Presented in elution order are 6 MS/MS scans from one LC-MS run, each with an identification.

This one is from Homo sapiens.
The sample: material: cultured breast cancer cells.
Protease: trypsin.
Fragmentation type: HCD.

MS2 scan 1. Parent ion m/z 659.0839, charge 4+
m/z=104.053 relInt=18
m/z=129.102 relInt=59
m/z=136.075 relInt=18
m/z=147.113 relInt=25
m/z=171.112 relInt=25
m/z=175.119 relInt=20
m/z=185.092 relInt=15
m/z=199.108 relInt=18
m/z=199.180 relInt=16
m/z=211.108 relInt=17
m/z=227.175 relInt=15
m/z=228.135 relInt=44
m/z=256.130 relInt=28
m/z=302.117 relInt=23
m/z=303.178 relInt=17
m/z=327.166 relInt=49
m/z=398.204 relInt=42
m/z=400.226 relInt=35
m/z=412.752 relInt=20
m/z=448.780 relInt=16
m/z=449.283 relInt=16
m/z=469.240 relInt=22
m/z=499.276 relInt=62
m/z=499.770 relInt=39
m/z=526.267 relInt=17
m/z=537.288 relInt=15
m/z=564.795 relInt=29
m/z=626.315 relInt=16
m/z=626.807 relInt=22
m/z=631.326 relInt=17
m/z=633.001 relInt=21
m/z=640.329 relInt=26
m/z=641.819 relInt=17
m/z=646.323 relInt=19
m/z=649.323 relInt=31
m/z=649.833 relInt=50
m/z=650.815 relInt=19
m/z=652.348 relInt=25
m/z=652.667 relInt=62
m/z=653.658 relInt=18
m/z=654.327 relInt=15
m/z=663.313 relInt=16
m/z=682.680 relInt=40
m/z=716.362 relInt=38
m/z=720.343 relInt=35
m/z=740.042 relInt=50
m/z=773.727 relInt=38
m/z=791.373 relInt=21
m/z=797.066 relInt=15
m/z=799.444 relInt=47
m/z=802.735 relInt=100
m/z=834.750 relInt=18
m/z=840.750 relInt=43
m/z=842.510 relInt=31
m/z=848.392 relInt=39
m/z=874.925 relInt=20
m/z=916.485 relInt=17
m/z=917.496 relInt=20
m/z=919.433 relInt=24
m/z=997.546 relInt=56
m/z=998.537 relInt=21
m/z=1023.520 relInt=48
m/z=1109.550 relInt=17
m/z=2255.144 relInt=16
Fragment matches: y1 +K 147.11, y17++ 1023.52, y17+++ 682.68, y18+++ +T 716.36, y19++ +A 1109.55, y19+++ 740.04, y20+++ +T 773.73, y21+++ +S 802.74, y22+++ +N 840.75, b2 +IN 228.14, y1-H2O 129.10, b2-NH3 211.11, b4-H2O 398.20, b5-H2O 469.24
Candidate peptides:
1) INSTATPDQDRDKIKQFAAQEEK	probable
Intensity explained: 31%

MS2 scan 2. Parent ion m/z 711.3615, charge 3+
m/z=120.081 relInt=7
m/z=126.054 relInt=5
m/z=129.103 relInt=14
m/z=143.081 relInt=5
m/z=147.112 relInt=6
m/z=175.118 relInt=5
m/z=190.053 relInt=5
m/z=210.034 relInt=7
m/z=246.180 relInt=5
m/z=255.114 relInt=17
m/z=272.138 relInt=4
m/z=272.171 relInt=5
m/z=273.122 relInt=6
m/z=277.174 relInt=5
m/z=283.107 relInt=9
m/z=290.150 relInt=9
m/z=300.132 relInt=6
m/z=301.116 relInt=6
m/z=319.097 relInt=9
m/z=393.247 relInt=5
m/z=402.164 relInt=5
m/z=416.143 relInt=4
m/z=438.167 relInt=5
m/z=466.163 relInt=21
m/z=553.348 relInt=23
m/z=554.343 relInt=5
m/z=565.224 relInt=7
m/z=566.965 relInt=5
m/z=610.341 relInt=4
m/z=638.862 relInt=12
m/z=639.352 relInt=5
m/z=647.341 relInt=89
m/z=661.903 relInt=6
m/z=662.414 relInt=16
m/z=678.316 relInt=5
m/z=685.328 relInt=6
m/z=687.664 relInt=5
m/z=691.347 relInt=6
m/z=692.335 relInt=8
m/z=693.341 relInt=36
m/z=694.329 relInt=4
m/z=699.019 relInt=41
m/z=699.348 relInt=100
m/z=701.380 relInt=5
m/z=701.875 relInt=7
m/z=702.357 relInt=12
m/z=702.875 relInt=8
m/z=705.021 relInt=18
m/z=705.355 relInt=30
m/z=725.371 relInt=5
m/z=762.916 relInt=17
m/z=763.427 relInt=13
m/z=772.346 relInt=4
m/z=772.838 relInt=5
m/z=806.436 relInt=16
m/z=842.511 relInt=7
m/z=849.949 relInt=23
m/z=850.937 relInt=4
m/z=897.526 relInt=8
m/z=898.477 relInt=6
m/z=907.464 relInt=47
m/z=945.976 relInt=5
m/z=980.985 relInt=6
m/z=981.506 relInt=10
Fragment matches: y1 +R 175.12, y2 +P 272.17, y5 +PAL 553.35, y5++ 277.17, y8 +SEK 897.53, y11++ +GHK 610.34, y12++ +G 638.86, y14++ +TF 762.92, y15++ +S 806.44, y16++ +S 849.95, y16+++ 566.97, y17++ +D 907.46, y18++ +F 980.99, p-H2O+++ 705.36, imm. F 120.08
Candidate peptides:
1) [Carbamyl]-QFDSSTFGGHKSEKPALPR	probable
Intensity explained: 26%

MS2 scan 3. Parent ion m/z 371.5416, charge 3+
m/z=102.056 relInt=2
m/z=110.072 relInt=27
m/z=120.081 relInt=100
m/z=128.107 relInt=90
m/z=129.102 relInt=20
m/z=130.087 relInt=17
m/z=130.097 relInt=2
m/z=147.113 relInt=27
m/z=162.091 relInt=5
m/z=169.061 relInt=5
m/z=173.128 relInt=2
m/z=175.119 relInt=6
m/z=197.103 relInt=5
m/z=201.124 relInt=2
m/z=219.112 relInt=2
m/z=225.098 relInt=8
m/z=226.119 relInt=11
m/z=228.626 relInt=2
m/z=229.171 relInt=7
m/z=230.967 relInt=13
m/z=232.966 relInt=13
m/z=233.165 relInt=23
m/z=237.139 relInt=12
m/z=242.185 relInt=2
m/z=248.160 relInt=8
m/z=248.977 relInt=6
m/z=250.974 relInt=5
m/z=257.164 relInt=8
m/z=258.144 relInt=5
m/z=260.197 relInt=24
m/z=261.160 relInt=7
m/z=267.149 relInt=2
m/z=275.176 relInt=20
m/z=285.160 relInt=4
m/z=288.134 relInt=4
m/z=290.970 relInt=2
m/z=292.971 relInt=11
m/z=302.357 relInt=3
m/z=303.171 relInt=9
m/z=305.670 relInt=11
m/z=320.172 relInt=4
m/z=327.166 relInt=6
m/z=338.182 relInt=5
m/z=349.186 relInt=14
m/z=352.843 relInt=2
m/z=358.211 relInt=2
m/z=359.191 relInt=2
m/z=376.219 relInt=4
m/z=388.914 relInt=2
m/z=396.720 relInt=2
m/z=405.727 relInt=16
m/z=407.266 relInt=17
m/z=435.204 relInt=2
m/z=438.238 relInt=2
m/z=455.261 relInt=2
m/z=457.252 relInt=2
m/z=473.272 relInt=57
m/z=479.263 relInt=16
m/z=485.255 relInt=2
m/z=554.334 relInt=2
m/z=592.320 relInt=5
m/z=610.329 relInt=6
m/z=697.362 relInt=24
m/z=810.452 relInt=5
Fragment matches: y1 +K 147.11, y2 +T 248.16, y3 +Q 376.22, y4 +P 473.27, y4++ 237.14, y5 +H 610.33, y5++ 305.67, y6 +S 697.36, y6++ 349.19, y7 +L 810.45, y7++ 405.73, y8++ +F 479.26, b2 +[Acetyl]-LF 303.17, y1-H2O 129.10, y1-NH3 130.09, y3-H2O 358.21, y3-NH3 359.19, y4-H2O 455.26, y4-NH3++ 228.63, y5-H2O 592.32, y7-H2O++ 396.72, b2-H2O 285.16, a1 128.11, a2 275.18, LS-CO internal 173.13, SH-CO internal 197.10, LS internal 201.12, SH internal 225.10, PQ internal 226.12, FL-CO internal 233.17, FL internal 261.16, LSH-H2O internal 320.17, PQT internal 327.17, LSH internal 338.18, imm. H 110.07, imm. F 120.08
Candidate peptides:
1) [Acetyl]-LFLSHPQTK	confident
Intensity explained: 79%

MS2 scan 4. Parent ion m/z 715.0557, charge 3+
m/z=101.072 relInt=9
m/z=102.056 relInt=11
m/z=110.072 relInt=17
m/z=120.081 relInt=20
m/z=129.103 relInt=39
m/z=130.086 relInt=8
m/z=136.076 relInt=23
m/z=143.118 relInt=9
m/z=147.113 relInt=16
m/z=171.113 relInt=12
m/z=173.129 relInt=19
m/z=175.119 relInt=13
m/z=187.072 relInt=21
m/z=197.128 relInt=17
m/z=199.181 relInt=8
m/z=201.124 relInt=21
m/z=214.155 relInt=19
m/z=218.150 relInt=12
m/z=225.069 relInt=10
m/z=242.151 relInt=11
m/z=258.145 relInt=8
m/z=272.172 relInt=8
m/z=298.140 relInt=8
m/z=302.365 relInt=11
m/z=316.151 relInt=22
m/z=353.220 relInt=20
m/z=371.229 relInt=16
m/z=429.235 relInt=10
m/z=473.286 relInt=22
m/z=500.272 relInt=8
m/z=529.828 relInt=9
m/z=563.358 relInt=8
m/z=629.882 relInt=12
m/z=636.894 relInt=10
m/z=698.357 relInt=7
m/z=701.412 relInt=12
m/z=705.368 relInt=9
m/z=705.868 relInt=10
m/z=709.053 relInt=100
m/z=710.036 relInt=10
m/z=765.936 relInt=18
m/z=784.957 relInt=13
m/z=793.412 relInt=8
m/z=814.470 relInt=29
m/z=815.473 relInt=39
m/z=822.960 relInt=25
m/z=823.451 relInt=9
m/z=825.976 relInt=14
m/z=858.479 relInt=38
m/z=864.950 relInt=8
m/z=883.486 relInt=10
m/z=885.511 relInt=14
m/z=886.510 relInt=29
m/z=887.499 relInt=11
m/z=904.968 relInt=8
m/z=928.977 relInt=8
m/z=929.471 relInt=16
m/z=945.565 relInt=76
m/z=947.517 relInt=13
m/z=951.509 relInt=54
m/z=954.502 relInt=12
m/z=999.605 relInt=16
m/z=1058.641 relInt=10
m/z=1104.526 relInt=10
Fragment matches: y1 +K 147.11, y2 +A 218.15, y10++ 563.36, y11++ +F 636.89, y12++ +E 701.41, y13++ +E 765.94, y14++ +N 822.96, y15++ +A 858.48, y17++ +GE 951.51, b2 +QL 242.15, b14++ 793.41, y1-H2O 129.10, y1-NH3 130.09, y2-NH3 201.12, b16-H2O++ 904.97, b17-H2O++ 954.50, a1 101.07, a2 214.16, p-H2O+++ 709.05, imm. E 102.06, imm. F 120.08
Candidate peptides:
1) QLGEANEEFALRVQQLVAK	confident
Intensity explained: 41%

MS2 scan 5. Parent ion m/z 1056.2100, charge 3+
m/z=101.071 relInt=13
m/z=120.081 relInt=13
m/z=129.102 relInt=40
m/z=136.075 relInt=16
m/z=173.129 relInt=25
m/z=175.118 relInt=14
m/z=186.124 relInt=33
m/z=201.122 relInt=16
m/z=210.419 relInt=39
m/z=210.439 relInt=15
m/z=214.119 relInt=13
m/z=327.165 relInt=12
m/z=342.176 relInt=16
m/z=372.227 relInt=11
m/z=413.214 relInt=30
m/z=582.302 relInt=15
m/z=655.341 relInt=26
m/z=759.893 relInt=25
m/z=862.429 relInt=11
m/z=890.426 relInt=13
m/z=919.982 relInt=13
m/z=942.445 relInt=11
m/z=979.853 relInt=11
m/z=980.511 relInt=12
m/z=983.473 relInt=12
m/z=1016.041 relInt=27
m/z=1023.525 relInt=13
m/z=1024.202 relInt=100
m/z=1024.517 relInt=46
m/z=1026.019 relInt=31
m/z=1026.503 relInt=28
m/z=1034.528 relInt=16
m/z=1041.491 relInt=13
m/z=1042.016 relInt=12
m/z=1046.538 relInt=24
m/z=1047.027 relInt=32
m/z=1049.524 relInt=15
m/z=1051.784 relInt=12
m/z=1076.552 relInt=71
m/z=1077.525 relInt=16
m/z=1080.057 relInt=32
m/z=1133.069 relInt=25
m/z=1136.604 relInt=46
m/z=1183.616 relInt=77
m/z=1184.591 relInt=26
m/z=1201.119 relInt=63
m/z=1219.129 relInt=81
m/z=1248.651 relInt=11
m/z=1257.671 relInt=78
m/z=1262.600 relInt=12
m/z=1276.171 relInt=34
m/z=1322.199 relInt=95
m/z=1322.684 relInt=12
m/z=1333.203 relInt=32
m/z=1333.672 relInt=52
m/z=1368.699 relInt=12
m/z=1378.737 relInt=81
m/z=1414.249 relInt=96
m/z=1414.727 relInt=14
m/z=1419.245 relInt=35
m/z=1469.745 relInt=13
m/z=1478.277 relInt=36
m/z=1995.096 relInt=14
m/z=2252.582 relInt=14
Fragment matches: y1 +R 175.12, y15++ 919.98, y17++ +PD 1026.02, y18++ +T 1076.55, y19++ +I 1133.07, y20++ +T 1183.62, y21++ +A 1219.13, y23++ +DI 1333.20, y24++ +A 1368.70, y25++ +T 1419.25, b2 +SL 201.12, a2 173.13, imm. Q 101.07, imm. F 120.08, imm. Y 136.08
Candidate peptides:
1) SLQTADIATITPDQVRPIAYIDFENAFR via the M+1 peak	probable
2) SLQ[Deamidated]TADIATITPDQVRPIAYIDFENAFR	unlikely
Either deamidation, or the instrument picked a heavier isotope.
Intensity explained: 25%

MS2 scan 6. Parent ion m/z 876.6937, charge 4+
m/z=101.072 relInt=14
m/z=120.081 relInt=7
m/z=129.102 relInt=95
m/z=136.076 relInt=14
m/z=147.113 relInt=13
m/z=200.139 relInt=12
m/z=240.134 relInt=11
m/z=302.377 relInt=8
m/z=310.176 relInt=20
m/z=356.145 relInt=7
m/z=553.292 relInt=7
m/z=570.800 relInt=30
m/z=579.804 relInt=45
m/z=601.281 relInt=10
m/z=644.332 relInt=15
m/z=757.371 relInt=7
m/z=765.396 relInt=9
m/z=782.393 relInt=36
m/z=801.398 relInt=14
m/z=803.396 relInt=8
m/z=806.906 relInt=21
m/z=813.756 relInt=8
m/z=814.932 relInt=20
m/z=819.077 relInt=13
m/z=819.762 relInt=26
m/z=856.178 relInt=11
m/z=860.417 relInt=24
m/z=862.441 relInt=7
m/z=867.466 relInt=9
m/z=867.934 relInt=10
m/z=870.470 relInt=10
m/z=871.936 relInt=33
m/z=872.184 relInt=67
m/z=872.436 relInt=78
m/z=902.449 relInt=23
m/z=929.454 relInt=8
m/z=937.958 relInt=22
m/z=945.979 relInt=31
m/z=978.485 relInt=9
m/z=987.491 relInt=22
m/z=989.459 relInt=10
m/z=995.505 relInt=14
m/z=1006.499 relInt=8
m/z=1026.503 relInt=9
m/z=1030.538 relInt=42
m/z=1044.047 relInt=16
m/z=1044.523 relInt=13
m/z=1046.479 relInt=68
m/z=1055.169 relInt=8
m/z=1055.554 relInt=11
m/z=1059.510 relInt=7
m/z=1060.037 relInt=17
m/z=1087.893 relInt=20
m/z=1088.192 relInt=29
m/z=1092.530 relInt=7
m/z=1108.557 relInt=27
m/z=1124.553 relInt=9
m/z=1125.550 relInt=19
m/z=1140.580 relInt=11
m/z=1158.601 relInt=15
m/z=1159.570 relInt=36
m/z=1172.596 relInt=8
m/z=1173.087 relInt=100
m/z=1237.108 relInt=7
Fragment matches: y1 +K 147.11, y2 +Y 310.18, y5 +GSV 553.29, y7 +SY 803.40, y8 +G 860.42, y9 +E 989.46, y10 +G 1046.48, y11 +L 1159.57, y12++ +K 644.33, y14++ +LE 765.40, y15++ +V 814.93, y16++ +D 872.44, y17++ +F 945.98, y18++ +V 995.51, y19++ +E 1060.04, y20++ +E 1124.55, y21++ +P 1173.09, y21+++ 782.39, y22++ +Q 1237.11, y27+++ 1006.50, y30+++ +LDE 1125.55, b5 601.28, b7 +SL 801.40, b8 +T 902.45, b9 +K 1030.54, b10 +Q 1158.60, b10++ 579.80, b13++ +PEE 757.37, b14++ +V 806.91, b16++ +FD 937.96, b17++ +V 987.49, b18++ +L 1044.05, b19++ +E 1108.56, b20++ +K 1172.60, b21+++ +L 819.76, y1-H2O 129.10, b10-H2O 1140.58, b10-H2O++ 570.80, b16-NH3++ 929.45, b17-H2O++ 978.49, p-H2O++++ 871.94, p-NH3++++ 872.18, PEE internal 356.15, imm. Q 101.07, imm. F 120.08, imm. Y 136.08
Candidate peptides:
1) KLDEDSLTKQPEEVFDVLEKLGEGSYGSVYK via the M+1 peak	probable
Intensity explained: 85%